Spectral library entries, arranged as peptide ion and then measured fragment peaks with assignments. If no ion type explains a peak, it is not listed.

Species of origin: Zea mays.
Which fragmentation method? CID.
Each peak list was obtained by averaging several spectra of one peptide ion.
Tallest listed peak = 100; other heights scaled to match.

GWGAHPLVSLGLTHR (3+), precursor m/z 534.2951
(295.143 9) <y(2)-NH3>
(413.221 21) <y(3)>
(481.231 12) <a(5)>
(509.219 23) <b(5)>
(526.300 18) <y(4)>
(583.321 100) <y(5)>
(615.352 25) <y(11)++>
(679.381 33) <y(13)++>
(691.367 10) <a(7)>
(696.405 21) <y(6)>
(719.350 17) <b(7)>
(783.438 42) <y(7)>
(818.419 14) <b(8)>
(882.508 18) <y(8)>
(887.444 23) <b(9)-H2O>
(905.453 28) <b(9)>
(1075.541 5) <b(11)>
(1092.639 20) <y(10)>
Confidence in the match: 99%